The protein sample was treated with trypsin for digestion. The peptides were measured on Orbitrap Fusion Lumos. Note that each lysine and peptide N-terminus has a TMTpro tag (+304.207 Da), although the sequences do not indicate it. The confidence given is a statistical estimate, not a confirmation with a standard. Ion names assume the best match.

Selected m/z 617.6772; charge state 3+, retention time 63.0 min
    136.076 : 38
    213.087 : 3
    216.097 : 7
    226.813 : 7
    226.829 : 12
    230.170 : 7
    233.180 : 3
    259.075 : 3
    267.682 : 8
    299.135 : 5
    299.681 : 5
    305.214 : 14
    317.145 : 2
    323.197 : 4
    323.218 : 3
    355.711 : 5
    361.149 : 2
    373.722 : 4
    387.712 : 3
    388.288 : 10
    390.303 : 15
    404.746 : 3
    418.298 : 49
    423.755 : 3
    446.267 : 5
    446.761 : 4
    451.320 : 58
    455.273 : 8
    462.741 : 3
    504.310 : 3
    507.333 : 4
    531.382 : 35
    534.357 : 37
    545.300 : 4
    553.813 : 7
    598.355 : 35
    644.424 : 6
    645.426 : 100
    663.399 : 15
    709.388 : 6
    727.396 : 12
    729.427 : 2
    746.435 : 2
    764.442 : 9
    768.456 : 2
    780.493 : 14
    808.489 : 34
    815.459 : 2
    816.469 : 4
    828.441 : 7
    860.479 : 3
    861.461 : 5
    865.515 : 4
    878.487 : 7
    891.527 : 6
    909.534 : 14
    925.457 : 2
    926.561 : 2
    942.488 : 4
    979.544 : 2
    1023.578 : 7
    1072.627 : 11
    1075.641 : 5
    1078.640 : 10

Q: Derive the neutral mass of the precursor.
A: A neutral mass of 1850.010 Da follows from (m/z − 1.00728) × 3.

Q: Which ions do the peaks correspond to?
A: 451.32 is y1 | 598.36 is y2 | 299.68 is y2^2 | 727.40 is y3 | 828.44 is y4 | 942.49 is y5 | 418.30 is b1 | 531.38 is b2 | 645.43 is b3 | 808.49 is b4 | 909.53 is b5 | 1023.58 is b6 | 534.36 is y2-CH4SO | 267.68 is y2-CH4SO^2 | 663.40 is y3-CH4SO | 709.39 is y3-H2O | 764.44 is y4-CH4SO | 878.49 is y5-CH4SO | 925.46 is y5-NH3 | 462.74 is y5-H2O^2 | 979.54 is y6-CH4SO | 891.53 is b5-H2O | 390.30 is a1 | 780.49 is a4 | 216.10 is internal TN | 299.14 is internal TNT-H2O | 317.15 is internal TNT | 136.08 is immonium Y | 305.21 is whole tag

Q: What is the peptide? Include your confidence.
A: ILNYTNTEM[+15.9949]K
ID confidence: secure
Could also be: n/a

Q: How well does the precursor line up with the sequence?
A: The error is -0.4 ppm relative to the theoretical m/z of 617.6774.

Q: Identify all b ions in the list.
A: b1, b2, b3, b4, b5 and b6.

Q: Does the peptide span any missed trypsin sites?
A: No missed cleavages.

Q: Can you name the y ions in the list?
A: y1, y2, y3, y4 and y5.